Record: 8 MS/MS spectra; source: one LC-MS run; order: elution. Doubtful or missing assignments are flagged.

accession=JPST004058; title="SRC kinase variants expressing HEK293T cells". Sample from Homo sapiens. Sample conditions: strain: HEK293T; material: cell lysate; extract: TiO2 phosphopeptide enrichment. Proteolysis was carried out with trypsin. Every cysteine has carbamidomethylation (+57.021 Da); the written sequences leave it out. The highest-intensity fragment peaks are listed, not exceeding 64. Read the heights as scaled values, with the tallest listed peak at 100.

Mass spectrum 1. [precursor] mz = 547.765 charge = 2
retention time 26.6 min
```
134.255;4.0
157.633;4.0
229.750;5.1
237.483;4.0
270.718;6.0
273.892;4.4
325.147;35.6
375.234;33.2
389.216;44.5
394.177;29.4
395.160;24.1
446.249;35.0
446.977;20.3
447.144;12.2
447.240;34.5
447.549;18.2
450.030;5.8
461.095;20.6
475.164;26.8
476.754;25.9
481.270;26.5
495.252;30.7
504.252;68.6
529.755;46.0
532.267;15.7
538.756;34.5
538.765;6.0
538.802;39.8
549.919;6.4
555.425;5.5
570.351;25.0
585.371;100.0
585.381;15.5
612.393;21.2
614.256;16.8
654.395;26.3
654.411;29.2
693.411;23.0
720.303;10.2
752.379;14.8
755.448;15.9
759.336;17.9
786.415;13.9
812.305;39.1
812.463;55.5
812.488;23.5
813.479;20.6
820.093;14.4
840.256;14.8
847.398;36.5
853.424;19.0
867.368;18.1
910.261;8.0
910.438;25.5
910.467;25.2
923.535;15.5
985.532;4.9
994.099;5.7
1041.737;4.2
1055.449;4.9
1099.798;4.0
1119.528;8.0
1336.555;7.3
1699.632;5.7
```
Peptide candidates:
1. SPGTS(ph)PLLSR 99%
Modified residues: phosphorylation on S5
Residues whose order the peaks leave open: P6-L7, L8-R10
Fragment annotation:
```
134.255;4.0 [?]
157.633;4.0 [?]
229.750;5.1 [?]
237.483;4.0 [?]
270.718;6.0 [?]
273.892;4.4 [?]
325.147;35.6 [b4-H2O]
375.234;33.2 [y3]
389.216;44.5 [?]
394.177;29.4 [?]
395.160;24.1 [?]
446.249;35.0 [?]
446.977;20.3 [?]
447.144;12.2 [?]
447.240;34.5 [?]
447.549;18.2 [?]
450.030;5.8 [?]
461.095;20.6 [?]
475.164;26.8 [?]
476.754;25.9 [?]
481.270;26.5 [?]
495.252;30.7 [y9-H2O(2+)]
504.252;68.6 [y9(2+)]
529.755;46.0 [?]
532.267;15.7 [?]
538.756;34.5 [p-H2O(2+)]
538.765;6.0 [?]
538.802;39.8 [?]
549.919;6.4 [?]
555.425;5.5 [?]
570.351;25.0 [?]
585.371;100.0 [y5]
585.381;15.5 [?]
612.393;21.2 [?]
614.256;16.8 [?]
654.395;26.3 [y6-H3PO4]
654.411;29.2 [?]
693.411;23.0 [?]
720.303;10.2 [b7]
752.379;14.8 [y6]
755.448;15.9 [y7-H3PO4]
759.336;17.9 [?]
786.415;13.9 [?]
812.305;39.1 [?]
812.463;55.5 [y8-H3PO4]
812.488;23.5 [?]
813.479;20.6 [?]
820.093;14.4 [?]
840.256;14.8 [?]
847.398;36.5 [?]
853.424;19.0 [y7]
867.368;18.1 [?]
910.261;8.0 [?]
910.438;25.5 [y8]
910.467;25.2 [?]
923.535;15.5 [?]
985.532;4.9 [?]
994.099;5.7 [?]
1041.737;4.2 [?]
1055.449;4.9 [?]
1099.798;4.0 [?]
1119.528;8.0 [?]
1336.555;7.3 [?]
1699.632;5.7 [?]
```

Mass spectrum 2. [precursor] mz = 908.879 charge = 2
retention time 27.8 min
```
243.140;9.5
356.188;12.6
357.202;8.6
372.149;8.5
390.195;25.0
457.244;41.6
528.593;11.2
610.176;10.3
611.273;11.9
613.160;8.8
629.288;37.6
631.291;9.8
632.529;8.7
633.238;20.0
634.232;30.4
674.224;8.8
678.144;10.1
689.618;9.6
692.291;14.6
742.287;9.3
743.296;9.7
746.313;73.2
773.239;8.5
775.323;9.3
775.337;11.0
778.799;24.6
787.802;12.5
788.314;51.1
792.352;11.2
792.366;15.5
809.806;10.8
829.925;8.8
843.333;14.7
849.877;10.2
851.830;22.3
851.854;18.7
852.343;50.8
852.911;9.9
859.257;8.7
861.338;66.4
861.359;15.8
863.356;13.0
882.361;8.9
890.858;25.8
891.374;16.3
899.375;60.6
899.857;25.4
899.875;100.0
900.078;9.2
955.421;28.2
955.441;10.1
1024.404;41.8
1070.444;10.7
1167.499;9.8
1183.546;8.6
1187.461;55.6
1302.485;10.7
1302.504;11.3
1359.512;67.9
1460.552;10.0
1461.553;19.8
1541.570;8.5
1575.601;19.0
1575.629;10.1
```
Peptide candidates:
1. IQNTGDYYDLY(ph)GGEK picked at isotope +1 90%
Modified residues: phosphorylation on Y11
Residues whose order the peaks leave open: G12-K15
Fragment annotation:
```
243.140;9.5 [?]
356.188;12.6 [b3]
357.202;8.6 [?]
372.149;8.5 [?]
390.195;25.0 [y4]
457.244;41.6 [b4]
528.593;11.2 [?]
610.176;10.3 [?]
611.273;11.9 [b6-H2O]
613.160;8.8 [?]
629.288;37.6 [b6]
631.291;9.8 [?]
632.529;8.7 [?]
633.238;20.0 [y5]
634.232;30.4 [?]
674.224;8.8 [?]
678.144;10.1 [?]
689.618;9.6 [?]
692.291;14.6 [?]
742.287;9.3 [?]
743.296;9.7 [?]
746.313;73.2 [y6]
773.239;8.5 [?]
775.323;9.3 [b7-NH3]
775.337;11.0 [?]
778.799;24.6 [y13-H2O(2+)]
787.802;12.5 [y13(2+)]
788.314;51.1 [?]
792.352;11.2 [b7]
792.366;15.5 [?]
809.806;10.8 [?]
829.925;8.8 [?]
843.333;14.7 [y7-H2O]
849.877;10.2 [?]
851.830;22.3 [y14(2+)]
851.854;18.7 [?]
852.343;50.8 [?]
852.911;9.9 [?]
859.257;8.7 [?]
861.338;66.4 [y7]
861.359;15.8 [?]
863.356;13.0 [?]
882.361;8.9 [?]
890.858;25.8 [?]
891.374;16.3 [?]
899.375;60.6 [p-H2O(2+)]
899.857;25.4 [p-NH3(2+)]
899.875;100.0 [p-H2O(2+) 13C]
900.078;9.2 [?]
955.421;28.2 [b8]
955.441;10.1 [?]
1024.404;41.8 [y8]
1070.444;10.7 [b9]
1167.499;9.8 [?]
1183.546;8.6 [b10]
1187.461;55.6 [y9]
1302.485;10.7 [y10]
1302.504;11.3 [?]
1359.512;67.9 [y11]
1460.552;10.0 [y12]
1461.553;19.8 [y12 13C]
1541.570;8.5 [?]
1575.601;19.0 [?]
1575.629;10.1 [?]
```

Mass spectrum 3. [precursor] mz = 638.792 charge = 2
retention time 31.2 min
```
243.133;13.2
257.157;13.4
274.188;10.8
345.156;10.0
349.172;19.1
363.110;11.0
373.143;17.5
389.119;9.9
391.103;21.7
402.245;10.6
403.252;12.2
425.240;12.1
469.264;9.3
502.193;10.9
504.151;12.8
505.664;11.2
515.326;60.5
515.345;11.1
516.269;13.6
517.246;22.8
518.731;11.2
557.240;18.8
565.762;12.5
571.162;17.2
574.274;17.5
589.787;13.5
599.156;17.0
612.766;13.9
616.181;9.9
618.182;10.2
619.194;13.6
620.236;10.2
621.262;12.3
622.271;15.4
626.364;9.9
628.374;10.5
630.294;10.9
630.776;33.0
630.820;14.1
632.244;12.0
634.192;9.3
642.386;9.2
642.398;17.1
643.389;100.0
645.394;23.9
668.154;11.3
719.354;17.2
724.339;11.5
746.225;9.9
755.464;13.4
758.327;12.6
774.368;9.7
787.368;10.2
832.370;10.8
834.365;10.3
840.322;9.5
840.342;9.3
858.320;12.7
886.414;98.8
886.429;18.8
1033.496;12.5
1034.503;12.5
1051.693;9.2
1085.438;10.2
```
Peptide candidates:
1. ENFY(ph)QLQVR 99%
Modified residues: phosphorylation on Y4
Residues whose order the peaks leave open: V8-R9
Fragment annotation:
```
243.133;13.2 [?]
257.157;13.4 [y2-NH3]
274.188;10.8 [y2]
345.156;10.0 [?]
349.172;19.1 [?]
363.110;11.0 [internal FY(ph)-CO]
373.143;17.5 [?]
389.119;9.9 [?]
391.103;21.7 [internal FY(ph)]
402.245;10.6 [y3]
403.252;12.2 [?]
425.240;12.1 [?]
469.264;9.3 [?]
502.193;10.9 [?]
504.151;12.8 [?]
505.664;11.2 [?]
515.326;60.5 [y4]
515.345;11.1 [?]
516.269;13.6 [?]
517.246;22.8 [y7(2+)]
518.731;11.2 [?]
557.240;18.8 [?]
565.762;12.5 [y8-NH3(2+)]
571.162;17.2 [?]
574.274;17.5 [y8(2+)]
589.787;13.5 [?]
599.156;17.0 [?]
612.766;13.9 [?]
616.181;9.9 [b4-H2O]
618.182;10.2 [?]
619.194;13.6 [?]
620.236;10.2 [?]
621.262;12.3 [?]
622.271;15.4 [?]
626.364;9.9 [y5-NH3]
628.374;10.5 [?]
630.294;10.9 [?]
630.776;33.0 [?]
630.820;14.1 [?]
632.244;12.0 [internal FY(ph)QL]
634.192;9.3 [b4]
642.386;9.2 [?]
642.398;17.1 [?]
643.389;100.0 [y5]
645.394;23.9 [?]
668.154;11.3 [?]
719.354;17.2 [?]
724.339;11.5 [?]
746.225;9.9 [?]
755.464;13.4 [?]
758.327;12.6 [?]
774.368;9.7 [?]
787.368;10.2 [?]
832.370;10.8 [?]
834.365;10.3 [?]
840.322;9.5 [?]
840.342;9.3 [?]
858.320;12.7 [?]
886.414;98.8 [y6]
886.429;18.8 [?]
1033.496;12.5 [y7]
1034.503;12.5 [y7 13C]
1051.693;9.2 [?]
1085.438;10.2 [b8-NH3]
```

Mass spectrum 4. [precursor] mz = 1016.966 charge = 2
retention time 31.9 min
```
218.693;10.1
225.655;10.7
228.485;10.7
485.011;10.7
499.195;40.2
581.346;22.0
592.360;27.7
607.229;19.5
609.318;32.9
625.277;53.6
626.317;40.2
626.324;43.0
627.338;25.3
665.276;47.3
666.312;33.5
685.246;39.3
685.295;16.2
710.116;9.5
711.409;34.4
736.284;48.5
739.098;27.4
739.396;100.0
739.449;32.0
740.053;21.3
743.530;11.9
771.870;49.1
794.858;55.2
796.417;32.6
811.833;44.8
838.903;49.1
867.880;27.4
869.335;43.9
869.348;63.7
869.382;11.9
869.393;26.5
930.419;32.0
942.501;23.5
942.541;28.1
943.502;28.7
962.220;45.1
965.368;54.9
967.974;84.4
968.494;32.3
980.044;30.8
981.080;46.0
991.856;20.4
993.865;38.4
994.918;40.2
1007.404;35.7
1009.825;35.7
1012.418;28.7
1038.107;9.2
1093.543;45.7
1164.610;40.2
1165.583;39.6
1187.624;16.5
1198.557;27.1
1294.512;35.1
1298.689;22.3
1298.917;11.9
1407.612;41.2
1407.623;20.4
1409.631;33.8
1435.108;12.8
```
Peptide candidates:
1. ASAEGPLLGPEAAPSGEGAGS(ph)K 90%
Modified residues: phosphorylation on S21
Residues whose order the peaks leave open: A1-L7, P10-A12, P14-S15, G16-E17, G18-K22
Fragment annotation:
```
218.693;10.1 [?]
225.655;10.7 [?]
228.485;10.7 [?]
485.011;10.7 [?]
499.195;40.2 [y5]
581.346;22.0 [?]
592.360;27.7 [?]
607.229;19.5 [?]
609.318;32.9 [?]
625.277;53.6 [?]
626.317;40.2 [b7]
626.324;43.0 [?]
627.338;25.3 [?]
665.276;47.3 [?]
666.312;33.5 [?]
685.246;39.3 [y7]
685.295;16.2 [?]
710.116;9.5 [?]
711.409;34.4 [?]
736.284;48.5 [?]
739.098;27.4 [?]
739.396;100.0 [b8]
739.449;32.0 [?]
740.053;21.3 [?]
743.530;11.9 [?]
771.870;49.1 [?]
794.858;55.2 [?]
796.417;32.6 [b9]
811.833;44.8 [?]
838.903;49.1 [?]
867.880;27.4 [?]
869.335;43.9 [y9]
869.348;63.7 [?]
869.382;11.9 [?]
869.393;26.5 [?]
930.419;32.0 [?]
942.501;23.5 [?]
942.541;28.1 [?]
943.502;28.7 [?]
962.220;45.1 [?]
965.368;54.9 [?]
967.974;84.4 [p-H3PO4(2+)]
968.494;32.3 [?]
980.044;30.8 [?]
981.080;46.0 [?]
991.856;20.4 [?]
993.865;38.4 [?]
994.918;40.2 [?]
1007.404;35.7 [?]
1009.825;35.7 [?]
1012.418;28.7 [?]
1038.107;9.2 [?]
1093.543;45.7 [b12]
1164.610;40.2 [b13]
1165.583;39.6 [?]
1187.624;16.5 [?]
1198.557;27.1 [?]
1294.512;35.1 [y14]
1298.689;22.3 [?]
1298.917;11.9 [?]
1407.612;41.2 [y15]
1407.623;20.4 [?]
1409.631;33.8 [?]
1435.108;12.8 [?]
```

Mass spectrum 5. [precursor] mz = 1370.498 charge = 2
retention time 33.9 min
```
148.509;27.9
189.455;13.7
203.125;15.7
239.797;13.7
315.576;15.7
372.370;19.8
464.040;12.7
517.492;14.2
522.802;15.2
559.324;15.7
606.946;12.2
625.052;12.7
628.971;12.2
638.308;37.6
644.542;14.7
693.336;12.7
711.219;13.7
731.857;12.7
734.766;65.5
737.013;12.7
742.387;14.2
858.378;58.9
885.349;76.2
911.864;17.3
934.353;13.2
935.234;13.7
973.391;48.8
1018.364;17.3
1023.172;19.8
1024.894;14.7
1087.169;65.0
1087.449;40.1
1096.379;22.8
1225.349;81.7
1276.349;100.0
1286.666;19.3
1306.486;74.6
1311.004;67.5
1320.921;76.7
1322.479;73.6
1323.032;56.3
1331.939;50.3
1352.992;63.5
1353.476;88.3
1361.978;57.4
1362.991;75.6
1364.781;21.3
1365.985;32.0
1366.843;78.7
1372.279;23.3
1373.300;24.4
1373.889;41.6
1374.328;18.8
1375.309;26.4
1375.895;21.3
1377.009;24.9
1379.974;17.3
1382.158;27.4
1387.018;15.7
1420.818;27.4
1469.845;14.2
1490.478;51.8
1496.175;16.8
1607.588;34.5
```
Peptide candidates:
1. GAYGGGYGGYDDY(ph)GGYNDGYGFGSDR 50%
2. GAYGGGYGGYDDYGGY(ph)NDGYGFGSDR 5%
The fragments leave the site open.
Fragment annotation (best match):
```
148.509;27.9 [?]
189.455;13.7 [?]
203.125;15.7 [?]
239.797;13.7 [?]
315.576;15.7 [?]
372.370;19.8 [?]
464.040;12.7 [?]
517.492;14.2 [?]
522.802;15.2 [?]
559.324;15.7 [?]
606.946;12.2 [?]
625.052;12.7 [?]
628.971;12.2 [?]
638.308;37.6 [?]
644.542;14.7 [?]
693.336;12.7 [?]
711.219;13.7 [?]
731.857;12.7 [?]
734.766;65.5 [?]
737.013;12.7 [?]
742.387;14.2 [?]
858.378;58.9 [y8]
885.349;76.2 [b10-H2O]
911.864;17.3 [?]
934.353;13.2 [?]
935.234;13.7 [?]
973.391;48.8 [y9]
1018.364;17.3 [?]
1023.172;19.8 [?]
1024.894;14.7 [?]
1087.169;65.0 [?]
1087.449;40.1 [y10]
1096.379;22.8 [?]
1225.349;81.7 [?]
1276.349;100.0 [?]
1286.666;19.3 [?]
1306.486;74.6 [y24(2+)]
1311.004;67.5 [?]
1320.921;76.7 [?]
1322.479;73.6 [?]
1323.032;56.3 [?]
1331.939;50.3 [?]
1352.992;63.5 [?]
1353.476;88.3 [?]
1361.978;57.4 [p-NH3(2+)]
1362.991;75.6 [?]
1364.781;21.3 [?]
1365.985;32.0 [?]
1366.843;78.7 [?]
1372.279;23.3 [?]
1373.300;24.4 [?]
1373.889;41.6 [?]
1374.328;18.8 [?]
1375.309;26.4 [?]
1375.895;21.3 [?]
1377.009;24.9 [?]
1379.974;17.3 [?]
1382.158;27.4 [?]
1387.018;15.7 [?]
1420.818;27.4 [?]
1469.845;14.2 [?]
1490.478;51.8 [b15]
1496.175;16.8 [?]
1607.588;34.5 [y14]
```

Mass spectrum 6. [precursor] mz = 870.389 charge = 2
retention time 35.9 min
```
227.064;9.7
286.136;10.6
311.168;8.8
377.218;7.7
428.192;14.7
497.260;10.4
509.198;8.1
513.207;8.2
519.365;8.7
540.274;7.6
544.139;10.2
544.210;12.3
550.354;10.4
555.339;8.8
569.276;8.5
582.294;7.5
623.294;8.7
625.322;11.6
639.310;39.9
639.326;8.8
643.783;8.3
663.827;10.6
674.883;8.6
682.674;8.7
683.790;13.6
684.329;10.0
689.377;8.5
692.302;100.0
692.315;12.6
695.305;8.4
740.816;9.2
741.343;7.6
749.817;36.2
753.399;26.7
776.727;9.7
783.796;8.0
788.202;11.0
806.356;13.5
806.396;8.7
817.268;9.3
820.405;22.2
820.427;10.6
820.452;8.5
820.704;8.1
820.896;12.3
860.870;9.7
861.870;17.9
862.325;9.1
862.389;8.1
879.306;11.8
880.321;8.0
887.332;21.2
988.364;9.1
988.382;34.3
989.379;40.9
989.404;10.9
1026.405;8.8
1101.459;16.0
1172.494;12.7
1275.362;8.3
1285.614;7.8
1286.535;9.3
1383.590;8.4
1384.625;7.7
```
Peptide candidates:
1. AGIDPNAITYGYY(ph)NK 55%
2. AGIDPNAITYGY(ph)YNK 25%
3. AGIDPNAITY(ph)GYYNK 15%
The fragments leave the site open.
Fragment annotation (best match):
```
227.064;9.7 [?]
286.136;10.6 [?]
311.168;8.8 [?]
377.218;7.7 [?]
428.192;14.7 [?]
497.260;10.4 [?]
509.198;8.1 [?]
513.207;8.2 [?]
519.365;8.7 [?]
540.274;7.6 [?]
544.139;10.2 [?]
544.210;12.3 [?]
550.354;10.4 [?]
555.339;8.8 [?]
569.276;8.5 [?]
582.294;7.5 [?]
623.294;8.7 [?]
625.322;11.6 [?]
639.310;39.9 [b7]
639.326;8.8 [?]
643.783;8.3 [y10(2+)]
663.827;10.6 [?]
674.883;8.6 [?]
682.674;8.7 [?]
683.790;13.6 [y11-NH3(2+)]
684.329;10.0 [?]
689.377;8.5 [?]
692.302;100.0 [y11(2+)]
692.315;12.6 [?]
695.305;8.4 [?]
740.816;9.2 [y12-H2O(2+)]
741.343;7.6 [?]
749.817;36.2 [y12(2+)]
753.399;26.7 [?]
776.727;9.7 [?]
783.796;8.0 [?]
788.202;11.0 [?]
806.356;13.5 [y13(2+)]
806.396;8.7 [?]
817.268;9.3 [?]
820.405;22.2 [?]
820.427;10.6 [?]
820.452;8.5 [?]
820.704;8.1 [?]
820.896;12.3 [?]
860.870;9.7 [?]
861.870;17.9 [p-NH3(2+)]
862.325;9.1 [?]
862.389;8.1 [?]
879.306;11.8 [?]
880.321;8.0 [?]
887.332;21.2 [y6]
988.364;9.1 [?]
988.382;34.3 [y7]
989.379;40.9 [y7 13C]
989.404;10.9 [?]
1026.405;8.8 [?]
1101.459;16.0 [y8]
1172.494;12.7 [y9]
1275.362;8.3 [?]
1285.614;7.8 [?]
1286.535;9.3 [y10]
1383.590;8.4 [y11]
1384.625;7.7 [?]
```

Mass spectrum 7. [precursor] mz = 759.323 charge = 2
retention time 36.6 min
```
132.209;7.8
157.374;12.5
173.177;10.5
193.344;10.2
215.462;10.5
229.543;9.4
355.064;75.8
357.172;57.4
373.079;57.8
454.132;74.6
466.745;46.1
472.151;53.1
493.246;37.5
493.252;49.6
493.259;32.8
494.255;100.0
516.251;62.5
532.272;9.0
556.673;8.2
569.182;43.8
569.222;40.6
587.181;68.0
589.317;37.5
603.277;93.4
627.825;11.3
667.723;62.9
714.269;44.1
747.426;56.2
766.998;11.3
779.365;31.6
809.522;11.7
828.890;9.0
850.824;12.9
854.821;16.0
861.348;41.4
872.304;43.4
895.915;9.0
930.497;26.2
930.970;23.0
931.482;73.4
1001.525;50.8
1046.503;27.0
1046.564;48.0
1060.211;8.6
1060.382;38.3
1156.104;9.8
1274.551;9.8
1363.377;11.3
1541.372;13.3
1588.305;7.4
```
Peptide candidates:
1. EY(ph)VDPNNIFGNR 90%
Modified residues: phosphorylation on Y2
Residues whose order the peaks leave open: E1-Y2, P5-I8, F9-R12
Fragment annotation:
```
132.209;7.8 [?]
157.374;12.5 [?]
173.177;10.5 [?]
193.344;10.2 [?]
215.462;10.5 [?]
229.543;9.4 [?]
355.064;75.8 [b2-H2O]
357.172;57.4 [?]
373.079;57.8 [b2]
454.132;74.6 [b3-H2O]
466.745;46.1 [?]
472.151;53.1 [b3]
493.246;37.5 [?]
493.252;49.6 [y4]
493.259;32.8 [?]
494.255;100.0 [?]
516.251;62.5 [?]
532.272;9.0 [?]
556.673;8.2 [?]
569.182;43.8 [?]
569.222;40.6 [?]
587.181;68.0 [b4]
589.317;37.5 [y5-NH3]
603.277;93.4 [?]
627.825;11.3 [?]
667.723;62.9 [?]
714.269;44.1 [?]
747.426;56.2 [?]
766.998;11.3 [?]
779.365;31.6 [?]
809.522;11.7 [?]
828.890;9.0 [?]
850.824;12.9 [?]
854.821;16.0 [?]
861.348;41.4 [?]
872.304;43.4 [?]
895.915;9.0 [?]
930.497;26.2 [?]
930.970;23.0 [?]
931.482;73.4 [y8]
1001.525;50.8 [?]
1046.503;27.0 [y9]
1046.564;48.0 [?]
1060.211;8.6 [?]
1060.382;38.3 [?]
1156.104;9.8 [?]
1274.551;9.8 [?]
1363.377;11.3 [?]
1541.372;13.3 [?]
1588.305;7.4 [?]
```

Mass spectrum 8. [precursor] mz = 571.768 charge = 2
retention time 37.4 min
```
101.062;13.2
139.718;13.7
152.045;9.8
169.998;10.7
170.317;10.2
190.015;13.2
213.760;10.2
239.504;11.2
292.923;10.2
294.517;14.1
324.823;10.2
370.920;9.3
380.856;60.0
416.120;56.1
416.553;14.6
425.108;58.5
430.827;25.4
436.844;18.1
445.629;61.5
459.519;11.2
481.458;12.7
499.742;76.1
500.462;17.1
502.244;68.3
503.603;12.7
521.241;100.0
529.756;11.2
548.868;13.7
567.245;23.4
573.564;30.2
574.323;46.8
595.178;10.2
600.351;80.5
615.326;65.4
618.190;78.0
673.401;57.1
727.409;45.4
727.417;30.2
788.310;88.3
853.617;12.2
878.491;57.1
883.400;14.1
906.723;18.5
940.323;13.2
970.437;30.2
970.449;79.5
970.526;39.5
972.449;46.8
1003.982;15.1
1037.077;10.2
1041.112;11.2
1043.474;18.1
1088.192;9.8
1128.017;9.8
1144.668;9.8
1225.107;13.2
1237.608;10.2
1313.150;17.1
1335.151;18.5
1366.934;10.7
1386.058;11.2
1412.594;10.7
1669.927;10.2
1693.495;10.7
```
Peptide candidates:
1. TAY(ph)LLYYR 90%
Modified residues: phosphorylation on Y3
Residues whose order the peaks leave open: L4-R8
Fragment annotation:
```
101.062;13.2 [?]
139.718;13.7 [?]
152.045;9.8 [?]
169.998;10.7 [?]
170.317;10.2 [?]
190.015;13.2 [?]
213.760;10.2 [?]
239.504;11.2 [?]
292.923;10.2 [?]
294.517;14.1 [?]
324.823;10.2 [?]
370.920;9.3 [?]
380.856;60.0 [?]
416.120;56.1 [b3]
416.553;14.6 [?]
425.108;58.5 [?]
430.827;25.4 [?]
436.844;18.1 [?]
445.629;61.5 [?]
459.519;11.2 [?]
481.458;12.7 [?]
499.742;76.1 [?]
500.462;17.1 [?]
502.244;68.3 [?]
503.603;12.7 [?]
521.241;100.0 [y7(2+)]
529.756;11.2 [?]
548.868;13.7 [?]
567.245;23.4 [?]
573.564;30.2 [?]
574.323;46.8 [?]
595.178;10.2 [?]
600.351;80.5 [?]
615.326;65.4 [?]
618.190;78.0 [?]
673.401;57.1 [?]
727.409;45.4 [?]
727.417;30.2 [y5]
788.310;88.3 [?]
853.617;12.2 [?]
878.491;57.1 [?]
883.400;14.1 [?]
906.723;18.5 [?]
940.323;13.2 [?]
970.437;30.2 [?]
970.449;79.5 [y6]
970.526;39.5 [?]
972.449;46.8 [?]
1003.982;15.1 [?]
1037.077;10.2 [?]
1041.112;11.2 [?]
1043.474;18.1 [?]
1088.192;9.8 [?]
1128.017;9.8 [?]
1144.668;9.8 [?]
1225.107;13.2 [?]
1237.608;10.2 [?]
1313.150;17.1 [?]
1335.151;18.5 [?]
1366.934;10.7 [?]
1386.058;11.2 [?]
1412.594;10.7 [?]
1669.927;10.2 [?]
1693.495;10.7 [?]
```